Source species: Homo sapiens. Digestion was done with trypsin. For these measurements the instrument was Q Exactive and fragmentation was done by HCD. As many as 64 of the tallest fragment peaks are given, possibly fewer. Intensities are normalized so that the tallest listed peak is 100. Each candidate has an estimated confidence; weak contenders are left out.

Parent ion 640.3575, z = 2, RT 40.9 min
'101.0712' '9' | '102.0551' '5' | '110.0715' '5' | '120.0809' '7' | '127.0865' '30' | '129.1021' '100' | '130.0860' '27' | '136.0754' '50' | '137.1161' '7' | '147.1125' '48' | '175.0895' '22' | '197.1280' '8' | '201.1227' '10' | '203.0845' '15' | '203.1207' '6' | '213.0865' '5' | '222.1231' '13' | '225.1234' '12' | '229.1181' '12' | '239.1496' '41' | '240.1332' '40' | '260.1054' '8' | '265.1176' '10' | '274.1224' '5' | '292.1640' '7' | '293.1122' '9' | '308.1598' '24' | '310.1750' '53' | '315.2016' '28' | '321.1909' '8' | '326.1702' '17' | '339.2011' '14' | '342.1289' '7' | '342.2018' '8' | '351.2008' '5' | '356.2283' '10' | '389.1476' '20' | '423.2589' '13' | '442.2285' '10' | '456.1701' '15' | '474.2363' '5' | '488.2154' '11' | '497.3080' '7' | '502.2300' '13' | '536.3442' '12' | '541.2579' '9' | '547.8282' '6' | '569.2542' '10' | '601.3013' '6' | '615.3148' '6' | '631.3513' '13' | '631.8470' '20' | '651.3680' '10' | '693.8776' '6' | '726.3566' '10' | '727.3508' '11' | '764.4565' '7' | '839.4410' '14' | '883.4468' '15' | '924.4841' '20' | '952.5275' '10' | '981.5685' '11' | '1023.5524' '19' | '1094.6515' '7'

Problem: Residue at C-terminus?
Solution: Lysine (K)

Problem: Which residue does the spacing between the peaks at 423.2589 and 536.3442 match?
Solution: The spacing comes out at 113.0853. That corresponds to leucine or isoleucine (L/I), residue mass 113.0841.

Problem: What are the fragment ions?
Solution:
147.1125,y1
310.1750,y2
423.2589,y3
536.3442,y4
651.3680,y5
764.4565,y6
924.4841,y7
1023.5524,y8
356.2283,b3
129.1021,y1-H2O
130.0860,y1-NH3
292.1640,y2-H2O
239.1496,b2-H2O
240.1332,b2-NH3
339.2011,b3-NH3
726.3566,b6-H2O
839.4410,b7-H2O
952.5275,b8-H2O
101.0712,a1
631.3513,p-H2O++
631.8470,p-NH3++
201.1227,int LD-CO
229.1181,int LD
260.1054,int VC[Carbamidomethyl]
274.1224,int C[Carbamidomethyl]L
342.2018,int LDI
389.1476,int C[Carbamidomethyl]LD
488.2154,int VC[Carbamidomethyl]LD
502.2300,int C[Carbamidomethyl]LDI
136.0754,immonium Y

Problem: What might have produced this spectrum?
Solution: QKVC[Carbamidomethyl]LDIIYK
Match probability: 0.99
Could also be: none

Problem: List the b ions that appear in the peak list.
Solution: b3.